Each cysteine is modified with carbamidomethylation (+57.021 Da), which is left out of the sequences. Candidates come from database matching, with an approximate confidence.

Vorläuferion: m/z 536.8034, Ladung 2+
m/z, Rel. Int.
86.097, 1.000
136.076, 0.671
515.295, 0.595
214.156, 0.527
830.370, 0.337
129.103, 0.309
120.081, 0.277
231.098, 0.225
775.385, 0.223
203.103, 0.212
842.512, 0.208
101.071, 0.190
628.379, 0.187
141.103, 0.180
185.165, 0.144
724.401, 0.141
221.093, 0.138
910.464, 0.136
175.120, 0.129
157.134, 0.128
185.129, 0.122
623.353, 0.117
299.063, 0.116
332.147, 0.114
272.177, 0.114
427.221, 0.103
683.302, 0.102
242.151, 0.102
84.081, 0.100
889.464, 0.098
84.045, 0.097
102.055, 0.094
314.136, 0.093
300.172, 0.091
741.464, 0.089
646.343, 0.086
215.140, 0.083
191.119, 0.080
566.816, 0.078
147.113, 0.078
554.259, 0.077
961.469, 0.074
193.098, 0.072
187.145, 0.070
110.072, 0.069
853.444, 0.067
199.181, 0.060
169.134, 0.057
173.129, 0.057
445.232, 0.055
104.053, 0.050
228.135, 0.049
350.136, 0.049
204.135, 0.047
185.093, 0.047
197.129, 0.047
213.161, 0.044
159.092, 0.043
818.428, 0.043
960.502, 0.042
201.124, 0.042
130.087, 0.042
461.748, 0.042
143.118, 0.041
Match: TETLLPVGSR
Reliability: 99%
Matched intensity: 35%
Precursor neutral mass: 1071.592 Da
Labelled peaks:
imm E-H2O 84.045
imm L/I 86.097
imm E 102.055
y1 175.120
a2 203.103
b2 231.098
b3-H2O 314.136
b3 332.147
b4-H2O 427.221
b4 445.232
y5 515.295
y6 628.379
y7 741.464
y8 842.512

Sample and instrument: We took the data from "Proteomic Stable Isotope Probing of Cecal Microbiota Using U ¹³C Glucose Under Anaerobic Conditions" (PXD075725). Conditions of this sample: organism: mouse cecal microbiota; treatment: 100% U-13C glucose labelling; medium: deoxygenated M9 medium with 0.3 g/L sodium thioglycolate; setting: anaerobic incubation. The sample was digested using trypsin. The fragmentation method was HCD, and the measurements were made on Orbitrap Fusion Lumos.